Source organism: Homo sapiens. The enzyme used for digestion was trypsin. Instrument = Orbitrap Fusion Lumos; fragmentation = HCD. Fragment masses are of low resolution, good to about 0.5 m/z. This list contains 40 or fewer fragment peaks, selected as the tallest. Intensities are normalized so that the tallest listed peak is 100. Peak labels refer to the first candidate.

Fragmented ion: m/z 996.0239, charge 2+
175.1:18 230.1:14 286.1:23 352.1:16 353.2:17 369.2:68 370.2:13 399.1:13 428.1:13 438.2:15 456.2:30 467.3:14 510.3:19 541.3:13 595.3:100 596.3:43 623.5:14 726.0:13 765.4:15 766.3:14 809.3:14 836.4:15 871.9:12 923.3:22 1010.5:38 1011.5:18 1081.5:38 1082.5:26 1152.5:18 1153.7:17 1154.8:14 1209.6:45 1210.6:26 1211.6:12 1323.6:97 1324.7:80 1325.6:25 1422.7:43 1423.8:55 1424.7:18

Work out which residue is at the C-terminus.
Arginine, written R.

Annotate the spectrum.
- y1 +R, 175.1
- y3 +PP, 369.2
- y5 +PE, 595.3
- y8 +AGI, 836.4
- y9 +S, 923.3
- y10 +S, 1010.5
- y11 +A, 1081.5
- y12 +A, 1152.5
- y13 +G, 1209.6
- y14 +N, 1323.6
- y15 +V, 1422.7
- b4, 399.1
- b5 +G, 456.2
- y3-17, 352.1
- b5-18, 438.2
- a6 or y11(2+), 541.3
- y7 or b8-17, 765.4
- y3 iso1, 370.2
- y5 iso1, 596.3
- y10 iso1, 1011.5
- y11 iso1, 1082.5
- y13 iso1, 1210.6
- y14 iso1, 1324.7

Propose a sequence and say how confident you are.
GLLDGLVNGAASSAGIPEPPR
Match probability: 0.90

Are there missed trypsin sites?
Count: 0.